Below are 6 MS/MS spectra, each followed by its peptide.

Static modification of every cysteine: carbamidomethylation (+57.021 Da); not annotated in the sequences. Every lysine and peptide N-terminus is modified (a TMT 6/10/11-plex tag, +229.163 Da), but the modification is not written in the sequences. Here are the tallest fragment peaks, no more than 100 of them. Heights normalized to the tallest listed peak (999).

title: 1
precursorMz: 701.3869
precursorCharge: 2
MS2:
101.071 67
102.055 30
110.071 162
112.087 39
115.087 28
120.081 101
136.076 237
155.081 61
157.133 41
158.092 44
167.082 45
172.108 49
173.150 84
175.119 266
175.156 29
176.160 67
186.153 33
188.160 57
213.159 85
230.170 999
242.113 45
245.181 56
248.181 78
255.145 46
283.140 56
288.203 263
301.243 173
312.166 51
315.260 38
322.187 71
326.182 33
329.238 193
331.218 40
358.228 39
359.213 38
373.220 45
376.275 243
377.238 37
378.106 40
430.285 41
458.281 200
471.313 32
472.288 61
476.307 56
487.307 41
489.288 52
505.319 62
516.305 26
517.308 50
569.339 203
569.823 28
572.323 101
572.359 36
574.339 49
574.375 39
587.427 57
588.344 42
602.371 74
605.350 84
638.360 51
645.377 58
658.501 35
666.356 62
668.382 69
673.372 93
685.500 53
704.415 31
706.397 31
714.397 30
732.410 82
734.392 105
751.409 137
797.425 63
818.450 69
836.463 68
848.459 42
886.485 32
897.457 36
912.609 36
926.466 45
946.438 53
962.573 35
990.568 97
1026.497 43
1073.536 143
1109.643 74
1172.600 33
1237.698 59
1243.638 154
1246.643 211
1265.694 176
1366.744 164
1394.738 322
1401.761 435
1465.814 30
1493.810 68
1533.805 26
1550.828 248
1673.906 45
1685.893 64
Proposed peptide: VFEEYEK
Estimated confidence: confident
Other candidates: none close
Modifications: only the fixed ones; Calculated mass: 1400.7593 Da; Share of listed intensity explained: 35%
Ion assignments: 102.055 [E immonium], 120.081 [F immonium], 136.076 [Y immonium], 230.170 [cleaved tag], 301.243 [a1], 329.238 [b1], 376.275 [y1], 476.307 [b2], 487.307 [y2-H2O], 505.319 [y2], 605.350 [b3], 668.382 [y3], 706.397 [a4], 734.392 [b4], 797.425 [y4], 897.457 [b5], 926.466 [y5], 1026.497 [b6], 1073.536 [y6], 1401.761 [precursor]

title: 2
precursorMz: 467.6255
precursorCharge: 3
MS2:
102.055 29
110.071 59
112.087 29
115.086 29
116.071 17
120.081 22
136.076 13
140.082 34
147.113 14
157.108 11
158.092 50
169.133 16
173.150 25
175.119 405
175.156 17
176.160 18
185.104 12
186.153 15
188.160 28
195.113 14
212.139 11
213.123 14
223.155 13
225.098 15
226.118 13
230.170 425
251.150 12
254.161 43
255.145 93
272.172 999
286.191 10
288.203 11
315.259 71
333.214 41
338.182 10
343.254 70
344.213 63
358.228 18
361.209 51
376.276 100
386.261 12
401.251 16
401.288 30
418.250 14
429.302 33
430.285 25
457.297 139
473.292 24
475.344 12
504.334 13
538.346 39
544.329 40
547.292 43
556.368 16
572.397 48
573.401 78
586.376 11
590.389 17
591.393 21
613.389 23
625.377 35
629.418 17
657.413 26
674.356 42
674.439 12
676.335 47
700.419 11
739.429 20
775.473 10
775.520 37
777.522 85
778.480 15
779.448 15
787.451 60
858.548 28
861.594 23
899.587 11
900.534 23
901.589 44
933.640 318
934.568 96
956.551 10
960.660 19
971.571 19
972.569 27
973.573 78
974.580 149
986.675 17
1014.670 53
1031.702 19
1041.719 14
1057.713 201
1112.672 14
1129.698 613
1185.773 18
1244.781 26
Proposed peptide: ISNLKDPR
Estimated confidence: confident
Other candidates: none close
Modifications: only the fixed ones; Calculated mass: 1399.8553 Da; Share of listed intensity explained: 52%; Organism: Homo sapiens
Ion assignments: 112.087 [R-NH3 immonium], 157.108 [y1-H2O], 158.092 [y1-NH3], 175.119 [y1], 230.170 [cleaved tag], 254.161 [y2-H2O], 255.145 [y2-NH3], 272.172 [y2], 315.259 [a1], 343.254 [b1], 430.285 [b2], 473.292 [internal KD], 544.329 [b3], 586.376 [internal LKD], 629.418 [a4], 657.413 [b4], 700.419 [internal NLKD], 986.675 [a5], 1014.670 [b5], 1112.672 [b6-NH3], 1129.698 [b6]

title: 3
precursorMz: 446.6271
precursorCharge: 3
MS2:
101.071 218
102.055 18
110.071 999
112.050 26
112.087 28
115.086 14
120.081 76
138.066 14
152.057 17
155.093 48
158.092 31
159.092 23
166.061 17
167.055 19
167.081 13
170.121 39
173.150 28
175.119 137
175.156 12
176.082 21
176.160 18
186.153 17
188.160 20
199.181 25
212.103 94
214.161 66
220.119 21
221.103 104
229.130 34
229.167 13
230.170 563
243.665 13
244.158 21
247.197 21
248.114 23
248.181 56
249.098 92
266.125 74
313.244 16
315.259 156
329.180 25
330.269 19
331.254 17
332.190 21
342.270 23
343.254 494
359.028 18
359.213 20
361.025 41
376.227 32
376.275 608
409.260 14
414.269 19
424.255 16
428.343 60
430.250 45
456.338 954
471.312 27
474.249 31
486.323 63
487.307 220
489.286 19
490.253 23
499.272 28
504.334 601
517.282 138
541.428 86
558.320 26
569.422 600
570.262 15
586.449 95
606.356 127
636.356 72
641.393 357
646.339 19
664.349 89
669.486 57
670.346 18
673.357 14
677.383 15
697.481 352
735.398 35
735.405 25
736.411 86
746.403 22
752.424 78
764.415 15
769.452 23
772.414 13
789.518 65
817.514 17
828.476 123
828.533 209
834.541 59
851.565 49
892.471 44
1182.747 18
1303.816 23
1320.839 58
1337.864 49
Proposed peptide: ILIQHQK
Estimated confidence: confident
Other candidates: none close
Modifications: only the fixed ones; Calculated mass: 1336.8597 Da; Share of listed intensity explained: 69%; Organism: Homo sapiens
Ion assignments: 101.071 [Q immonium], 110.071 [H immonium], 230.170 [cleaved tag], 244.158 [y2-NH3++], 266.125 [internal QH], 315.259 [a1], 343.254 [b1], 376.275 [y1], 409.260 [b5-NH3++], 428.343 [a2], 456.338 [b2], 486.323 [y2-H2O], 487.307 [y2-NH3], 504.334 [y2], 541.428 [a3], 569.422 [b3], 641.393 [y3], 669.486 [a4], 697.481 [b4], 752.424 [y4-NH3], 769.452 [y4], 817.514 [b5-NH3], 834.541 [b5], 1337.864 [precursor]

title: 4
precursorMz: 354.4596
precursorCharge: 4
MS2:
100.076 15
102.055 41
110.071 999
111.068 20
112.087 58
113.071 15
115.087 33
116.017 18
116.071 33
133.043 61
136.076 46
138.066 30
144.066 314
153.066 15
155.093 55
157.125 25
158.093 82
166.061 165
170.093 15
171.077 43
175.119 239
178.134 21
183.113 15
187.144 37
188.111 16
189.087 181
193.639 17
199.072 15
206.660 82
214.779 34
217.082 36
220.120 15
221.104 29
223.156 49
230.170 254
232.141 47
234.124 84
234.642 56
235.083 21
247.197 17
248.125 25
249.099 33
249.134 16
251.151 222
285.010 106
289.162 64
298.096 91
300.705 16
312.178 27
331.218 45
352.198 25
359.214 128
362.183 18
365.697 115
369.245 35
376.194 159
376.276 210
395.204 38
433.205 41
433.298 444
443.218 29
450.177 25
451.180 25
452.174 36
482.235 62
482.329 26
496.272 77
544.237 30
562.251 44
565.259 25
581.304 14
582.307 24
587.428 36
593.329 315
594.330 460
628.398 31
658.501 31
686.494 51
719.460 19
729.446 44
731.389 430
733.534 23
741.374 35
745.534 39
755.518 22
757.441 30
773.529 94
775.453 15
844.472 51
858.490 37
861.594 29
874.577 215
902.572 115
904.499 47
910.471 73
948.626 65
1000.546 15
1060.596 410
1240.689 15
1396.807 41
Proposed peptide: KVSEHSGGR
Estimated confidence: confident
Other candidates: none close
Modifications: only the fixed ones; Calculated mass: 1413.8094 Da; Share of listed intensity explained: 31%; Organism: Homo sapiens
Ion assignments: 102.055 [E immonium], 110.071 [H immonium], 112.087 [R-NH3 immonium], 158.093 [y1-NH3], 175.119 [y1], 230.170 [cleaved tag], 232.141 [y2], 248.125 [y5-H2O++], 289.162 [y3], 376.194 [y4], 587.428 [b1], 658.501 [a2], 686.494 [b2], 745.534 [a3], 755.518 [b3-H2O], 773.529 [b3], 874.577 [a4], 902.572 [b4]

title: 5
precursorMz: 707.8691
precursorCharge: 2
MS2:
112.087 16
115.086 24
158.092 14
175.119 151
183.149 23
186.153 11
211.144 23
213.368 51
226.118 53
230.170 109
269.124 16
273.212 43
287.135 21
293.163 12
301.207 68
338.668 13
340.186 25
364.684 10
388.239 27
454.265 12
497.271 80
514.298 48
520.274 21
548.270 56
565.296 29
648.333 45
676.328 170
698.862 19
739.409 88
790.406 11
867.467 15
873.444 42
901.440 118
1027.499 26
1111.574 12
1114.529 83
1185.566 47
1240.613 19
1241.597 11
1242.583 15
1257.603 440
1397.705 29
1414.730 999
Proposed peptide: ASCQPQPLER
Estimated confidence: confident
Other candidates: none close
Modifications: only the fixed ones; Calculated mass: 1413.7237 Da; Share of listed intensity explained: 75%; Organism: Homo sapiens
Ion assignments: 112.087 [R-NH3 immonium], 158.092 [y1-NH3], 175.119 [y1], 230.170 [cleaved tag], 273.212 [a1], 287.135 [y2-NH3], 301.207 [b1], 340.186 [internal PLE], 388.239 [b2], 497.271 [y4-NH3], 514.298 [y4], 520.274 [a3], 548.270 [b3], 565.296 [internal PQPLE], 648.333 [a4], 676.328 [b4], 698.862 [precursor-H2O++], 739.409 [y6], 867.467 [y7], 873.444 [a6], 901.440 [b6], 1027.499 [y8], 1111.574 [b8], 1114.529 [y9], 1240.613 [b9], 1414.730 [precursor]

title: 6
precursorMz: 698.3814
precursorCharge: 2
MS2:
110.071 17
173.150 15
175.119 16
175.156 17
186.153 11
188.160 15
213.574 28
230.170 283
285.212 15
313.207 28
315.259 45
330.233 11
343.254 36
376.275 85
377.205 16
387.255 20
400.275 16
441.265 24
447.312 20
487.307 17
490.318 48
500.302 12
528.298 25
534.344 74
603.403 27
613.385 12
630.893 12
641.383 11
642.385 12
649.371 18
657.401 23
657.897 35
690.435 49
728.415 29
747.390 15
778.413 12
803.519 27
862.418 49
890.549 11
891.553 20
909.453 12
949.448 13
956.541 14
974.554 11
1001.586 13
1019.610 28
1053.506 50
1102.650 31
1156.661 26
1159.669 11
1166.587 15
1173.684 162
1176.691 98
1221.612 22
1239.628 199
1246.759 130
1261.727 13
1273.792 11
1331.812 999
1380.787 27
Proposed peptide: IGSMEDSAK
Estimated confidence: probable
Other candidates: none close
Modifications: only the fixed ones; Calculated mass: 1394.7481 Da; Share of listed intensity explained: 24%; Organism: Homo sapiens
Ion assignments: 230.170 [cleaved tag], 315.259 [a1], 343.254 [b1], 376.275 [y1], 400.275 [b2], 447.312 [y2], 487.307 [b3], 534.344 [y3], 649.371 [y4], 747.390 [b5], 778.413 [y5], 862.418 [b6], 909.453 [y6], 949.448 [b7], 1053.506 [y8]

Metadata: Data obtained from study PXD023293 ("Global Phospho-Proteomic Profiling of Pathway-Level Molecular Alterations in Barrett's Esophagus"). Origin (species): Homo sapiens. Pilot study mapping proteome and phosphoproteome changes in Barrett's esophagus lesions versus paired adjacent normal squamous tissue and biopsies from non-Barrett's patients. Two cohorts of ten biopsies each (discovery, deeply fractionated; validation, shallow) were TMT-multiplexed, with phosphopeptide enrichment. The digestion used trypsin. Which instrument? Q Exactive HF-X. Peaks come from MaxQuant's processed lists, in which most multiply charged fragments are given as 1+.